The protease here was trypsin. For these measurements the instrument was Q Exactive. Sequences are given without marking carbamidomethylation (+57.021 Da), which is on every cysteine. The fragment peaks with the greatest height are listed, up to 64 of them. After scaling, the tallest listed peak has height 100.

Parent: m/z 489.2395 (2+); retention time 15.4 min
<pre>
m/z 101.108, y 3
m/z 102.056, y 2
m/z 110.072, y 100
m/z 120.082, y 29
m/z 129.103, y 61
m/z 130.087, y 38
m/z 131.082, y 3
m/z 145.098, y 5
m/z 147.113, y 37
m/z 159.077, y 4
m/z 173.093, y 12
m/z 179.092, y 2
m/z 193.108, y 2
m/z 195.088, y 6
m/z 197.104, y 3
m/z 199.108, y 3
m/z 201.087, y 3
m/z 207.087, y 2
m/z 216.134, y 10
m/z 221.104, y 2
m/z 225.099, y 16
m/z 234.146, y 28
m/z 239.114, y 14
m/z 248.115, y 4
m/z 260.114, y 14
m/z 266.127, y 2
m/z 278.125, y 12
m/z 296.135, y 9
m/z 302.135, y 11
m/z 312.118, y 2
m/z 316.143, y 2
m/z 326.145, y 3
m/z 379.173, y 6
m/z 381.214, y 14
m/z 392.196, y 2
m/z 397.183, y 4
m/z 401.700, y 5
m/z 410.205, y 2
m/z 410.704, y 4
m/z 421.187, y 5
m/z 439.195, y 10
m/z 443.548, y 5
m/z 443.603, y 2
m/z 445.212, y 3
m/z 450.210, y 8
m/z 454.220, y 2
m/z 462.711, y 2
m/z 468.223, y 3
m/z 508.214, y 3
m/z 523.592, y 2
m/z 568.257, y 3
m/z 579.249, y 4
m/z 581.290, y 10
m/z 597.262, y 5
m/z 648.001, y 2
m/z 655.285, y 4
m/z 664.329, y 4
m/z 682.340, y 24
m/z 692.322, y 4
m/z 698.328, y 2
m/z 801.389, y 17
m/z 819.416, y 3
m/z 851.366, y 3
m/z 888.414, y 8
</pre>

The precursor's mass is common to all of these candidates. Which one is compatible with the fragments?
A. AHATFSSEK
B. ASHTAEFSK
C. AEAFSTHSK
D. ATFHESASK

Answer: B
The b and y ions that match come to 2 for A, 11 for B, 3 for C and 3 for D.

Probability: 0.99
Peak labels:
| m/z | ion |
|---|---|
| 101.108 | Imm-K |
| 102.056 | Imm-E |
| 110.072 | Imm-H |
| 120.082 | Imm-F |
| 129.103 | y(1)-H2O |
| 130.087 | y(1)-NH3 |
| 131.082 | a(2) |
| 145.098 | int. TA-CO |
| 147.113 | y(1) |
| 159.077 | b(2) |
| 173.093 | int. TA |
| 197.104 | int. SH-CO |
| 201.087 | int. AE |
| 207.087 | int. SH-H2O |
| 216.134 | y(2)-H2O |
| 221.104 | int. HT-H2O |
| 225.099 | int. SH |
| 234.146 | y(2) |
| 239.114 | int. HT |
| 278.125 | b(3)-H2O |
| 296.135 | b(3) |
| 302.135 | int. TAE |
| 326.145 | int. SHT |
| 379.173 | b(4)-H2O |
| 381.214 | y(3) |
| 397.183 | b(4) |
| 410.205 | y(7)++ |
| 439.195 | int. HTAE |
| 450.210 | b(5)-H2O |
| 468.223 | b(5) |
| 579.249 | b(6)-H2O |
| 581.290 | y(5) |
| 597.262 | b(6) |
| 664.329 | y(6)-H2O |
| 682.340 | y(6) |
| 801.389 | y(7)-H2O |
| 888.414 | y(8)-H2O |